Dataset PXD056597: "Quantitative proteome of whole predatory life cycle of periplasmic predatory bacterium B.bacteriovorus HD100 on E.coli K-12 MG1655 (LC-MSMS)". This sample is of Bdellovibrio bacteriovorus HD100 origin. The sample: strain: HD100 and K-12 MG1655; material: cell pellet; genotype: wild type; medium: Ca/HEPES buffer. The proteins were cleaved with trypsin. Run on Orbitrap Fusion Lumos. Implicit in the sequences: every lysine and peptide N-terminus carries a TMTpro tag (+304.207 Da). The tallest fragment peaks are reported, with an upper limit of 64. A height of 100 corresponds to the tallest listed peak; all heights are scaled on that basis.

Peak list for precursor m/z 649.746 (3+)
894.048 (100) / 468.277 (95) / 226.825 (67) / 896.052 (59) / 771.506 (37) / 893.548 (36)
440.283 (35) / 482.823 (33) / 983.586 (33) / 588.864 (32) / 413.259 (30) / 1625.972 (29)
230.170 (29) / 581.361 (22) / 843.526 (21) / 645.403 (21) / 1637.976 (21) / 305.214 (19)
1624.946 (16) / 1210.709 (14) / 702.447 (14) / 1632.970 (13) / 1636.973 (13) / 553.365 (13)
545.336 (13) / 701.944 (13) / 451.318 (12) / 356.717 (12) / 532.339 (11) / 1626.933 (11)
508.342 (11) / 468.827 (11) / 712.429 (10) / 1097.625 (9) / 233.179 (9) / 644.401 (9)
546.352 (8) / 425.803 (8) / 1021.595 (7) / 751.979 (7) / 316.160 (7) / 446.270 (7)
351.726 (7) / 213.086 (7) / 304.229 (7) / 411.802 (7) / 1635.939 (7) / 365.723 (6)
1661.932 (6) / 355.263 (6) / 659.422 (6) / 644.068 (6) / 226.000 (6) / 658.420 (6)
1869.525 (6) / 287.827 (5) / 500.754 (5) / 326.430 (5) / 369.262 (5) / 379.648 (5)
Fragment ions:
446.270	y4+
545.336	y5+
658.420	y6+
771.506	y7+
983.586	y9+
1097.625	y10+
1210.709	y11+
369.262	b1++
425.803	b2++
482.823	b3++
588.864	b5++
645.403	b6++
701.944	b7++
316.160	y3-NH3+
644.068	p-NH3+++
305.214	intact tag
644.401	p-NH3+++ iso1
702.447	b7++ iso1
Peptide candidates:
#1 KLNPDLIVLGTR 0.99
Modified residues: only the fixed ones | Chemical formula: C76[13C]14H157N19[15N]4O23 | Explained intensity: 26% | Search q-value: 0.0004 | Source protein: UspA domain-containing protein (Bd3819, Q6MGV2) | Residues: 103-114 | Observed mass: 1946.216 Da | Order not shown by the fragments: P4-D5, L9-R12